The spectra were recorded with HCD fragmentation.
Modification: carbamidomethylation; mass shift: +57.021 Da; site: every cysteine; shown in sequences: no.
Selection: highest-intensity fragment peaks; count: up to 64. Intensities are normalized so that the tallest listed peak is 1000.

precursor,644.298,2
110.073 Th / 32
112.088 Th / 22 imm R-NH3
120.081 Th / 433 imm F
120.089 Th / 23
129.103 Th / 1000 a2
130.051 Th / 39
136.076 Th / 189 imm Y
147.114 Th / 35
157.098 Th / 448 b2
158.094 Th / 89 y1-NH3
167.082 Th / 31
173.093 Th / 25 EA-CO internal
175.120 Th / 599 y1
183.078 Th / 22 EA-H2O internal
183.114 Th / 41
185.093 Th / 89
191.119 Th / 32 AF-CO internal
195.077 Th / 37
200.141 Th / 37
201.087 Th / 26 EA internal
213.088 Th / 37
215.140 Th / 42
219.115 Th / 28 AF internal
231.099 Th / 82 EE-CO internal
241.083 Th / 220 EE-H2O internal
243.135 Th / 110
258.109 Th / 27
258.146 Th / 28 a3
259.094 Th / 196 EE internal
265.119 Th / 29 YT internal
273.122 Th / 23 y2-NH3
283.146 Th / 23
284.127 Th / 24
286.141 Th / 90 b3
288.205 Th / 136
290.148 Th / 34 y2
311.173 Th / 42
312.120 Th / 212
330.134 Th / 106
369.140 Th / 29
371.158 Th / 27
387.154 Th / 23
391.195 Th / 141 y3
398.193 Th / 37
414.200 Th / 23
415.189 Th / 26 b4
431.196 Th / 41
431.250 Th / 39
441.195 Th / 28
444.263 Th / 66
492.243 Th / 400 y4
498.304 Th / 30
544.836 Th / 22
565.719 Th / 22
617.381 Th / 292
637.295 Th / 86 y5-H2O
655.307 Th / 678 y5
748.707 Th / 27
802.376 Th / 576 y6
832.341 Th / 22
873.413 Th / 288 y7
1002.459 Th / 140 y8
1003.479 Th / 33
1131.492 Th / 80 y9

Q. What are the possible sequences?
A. GVEEAFYTTDR 99%

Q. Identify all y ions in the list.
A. y1, y2, y3, y4, y5, y6, y7, y8 and y9.

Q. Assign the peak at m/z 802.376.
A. What appears at m/z 802.376 is y6, namely the last 6 residues (FYTTDR), charge 1+.